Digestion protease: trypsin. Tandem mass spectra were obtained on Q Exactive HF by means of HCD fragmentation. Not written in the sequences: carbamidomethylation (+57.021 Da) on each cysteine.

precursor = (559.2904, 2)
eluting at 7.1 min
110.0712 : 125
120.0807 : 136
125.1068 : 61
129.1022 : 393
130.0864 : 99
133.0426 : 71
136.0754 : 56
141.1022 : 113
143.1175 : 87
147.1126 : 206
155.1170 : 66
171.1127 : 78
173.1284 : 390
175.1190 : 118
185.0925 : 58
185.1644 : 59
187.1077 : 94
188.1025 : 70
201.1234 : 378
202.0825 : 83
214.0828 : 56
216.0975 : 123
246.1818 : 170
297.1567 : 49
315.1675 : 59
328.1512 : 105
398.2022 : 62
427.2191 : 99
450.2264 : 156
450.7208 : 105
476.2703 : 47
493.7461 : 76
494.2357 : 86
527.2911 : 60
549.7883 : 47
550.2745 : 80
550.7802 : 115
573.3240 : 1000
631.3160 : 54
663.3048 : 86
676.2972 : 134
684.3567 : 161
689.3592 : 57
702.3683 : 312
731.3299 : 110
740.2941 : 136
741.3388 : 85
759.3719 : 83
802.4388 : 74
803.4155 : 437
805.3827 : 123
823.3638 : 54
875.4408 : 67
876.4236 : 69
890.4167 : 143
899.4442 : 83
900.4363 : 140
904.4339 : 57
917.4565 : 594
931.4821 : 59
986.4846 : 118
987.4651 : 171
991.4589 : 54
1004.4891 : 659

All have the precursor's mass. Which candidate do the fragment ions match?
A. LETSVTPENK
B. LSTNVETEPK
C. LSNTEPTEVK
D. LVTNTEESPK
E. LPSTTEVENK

Option C: LSNTEPTEVK.

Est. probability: 0.99
Peak assignments: y1+ at 147.1126 | y2+ at 246.1818 | y4+ at 476.2703 | y5+ at 573.3240 | y6+ at 702.3683 | y7+ at 803.4155 | y8+ at 917.4565 | y9+ at 1004.4891 | b2+ at 201.1234 | b3+ at 315.1675 | y1-H2O+ at 129.1022 | y1-NH3+ at 130.0864 | y6-H2O+ at 684.3567 | y8-H2O+ at 899.4442 | y8-NH3+ at 900.4363 | y8-H2O++ at 450.2264 | y8-NH3++ at 450.7208 | y9-H2O+ at 986.4846 | y9-NH3+ at 987.4651 | y9-H2O++ at 493.7461 | y9-NH3++ at 494.2357 | b3-H2O+ at 297.1567 | b4-H2O+ at 398.2022 | a2+ at 173.1284 | parent-NH3++ at 550.7802 | int. NT-CO at 188.1025 | int. SN at 202.0825 | int. NT at 216.0975 | int. TEP at 328.1512 | int. PTEV at 427.2191
Probably co-isolated: QTMQNLNDR (2+), giving y1+ at 175.1190 | y5+ at 631.3160 | y6+ at 759.3719 | y7+ at 890.4167 | y8+ at 991.4589